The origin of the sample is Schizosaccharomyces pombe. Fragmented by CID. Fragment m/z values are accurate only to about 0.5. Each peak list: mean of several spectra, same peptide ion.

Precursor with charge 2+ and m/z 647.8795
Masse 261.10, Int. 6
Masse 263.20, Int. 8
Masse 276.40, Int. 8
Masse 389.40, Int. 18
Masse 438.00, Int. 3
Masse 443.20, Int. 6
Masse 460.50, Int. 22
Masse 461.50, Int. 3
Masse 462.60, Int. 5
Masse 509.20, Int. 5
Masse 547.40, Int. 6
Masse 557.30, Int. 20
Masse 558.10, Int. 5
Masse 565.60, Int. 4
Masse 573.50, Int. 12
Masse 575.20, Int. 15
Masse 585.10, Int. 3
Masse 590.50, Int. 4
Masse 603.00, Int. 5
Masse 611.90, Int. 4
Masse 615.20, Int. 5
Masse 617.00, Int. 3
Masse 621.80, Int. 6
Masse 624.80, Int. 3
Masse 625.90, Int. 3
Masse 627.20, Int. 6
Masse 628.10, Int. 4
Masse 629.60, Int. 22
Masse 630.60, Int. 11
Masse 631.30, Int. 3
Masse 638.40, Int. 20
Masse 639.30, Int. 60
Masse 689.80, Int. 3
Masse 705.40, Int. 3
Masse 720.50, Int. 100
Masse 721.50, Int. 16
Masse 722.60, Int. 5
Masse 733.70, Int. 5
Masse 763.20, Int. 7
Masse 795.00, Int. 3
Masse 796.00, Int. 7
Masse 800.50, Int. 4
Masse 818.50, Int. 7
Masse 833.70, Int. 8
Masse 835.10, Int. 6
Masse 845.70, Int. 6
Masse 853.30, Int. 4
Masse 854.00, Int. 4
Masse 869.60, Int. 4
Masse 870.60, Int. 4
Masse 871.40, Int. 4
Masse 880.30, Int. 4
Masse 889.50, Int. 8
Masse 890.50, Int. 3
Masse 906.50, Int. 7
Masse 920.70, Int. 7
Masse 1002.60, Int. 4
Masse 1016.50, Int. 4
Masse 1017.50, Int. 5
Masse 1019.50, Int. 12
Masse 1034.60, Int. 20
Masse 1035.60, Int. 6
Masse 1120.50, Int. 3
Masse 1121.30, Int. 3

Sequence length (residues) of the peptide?
11 residues.

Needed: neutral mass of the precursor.
1293.744 Da, from (m/z − 1.00728) × 2.

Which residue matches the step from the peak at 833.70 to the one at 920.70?
The separation is 87.00, consistent with serine (S) at residue mass 87.03.

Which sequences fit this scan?
FLNSIFLALTR
Probability correct: 0.99
Other candidates: none

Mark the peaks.
y2 +TR (276.40), y3 +L (389.40), y4 +A (460.50), y5 +L (573.50), y6 +F (720.50), y7 +I (833.70), y8 +S (920.70), y9 +N (1034.60), b2 +FL (261.10), b8 (906.50), b9 +L (1019.50), b5-H2O (557.30), b6-NH3 (705.40), b7-NH3 (818.50), b8-NH3 (889.50), b9-NH3 (1002.60), prec-H2O 2+ (639.30), y4 isotope (461.50), y6 isotope (721.50), b8-NH3 isotope (890.50), y9 isotope (1035.60)

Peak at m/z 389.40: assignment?
For m/z 389.40, the assignment is y3: the last 3 residues (LTR), charge 1+.

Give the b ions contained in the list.
b2, b8 and b9.

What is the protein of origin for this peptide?
Phosphatidylinositol 4-kinase stt4 (stt4, Q9USR3), residues 140 to 150.

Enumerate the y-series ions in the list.
y2, y3, y4, y5, y6, y7, y8 and y9.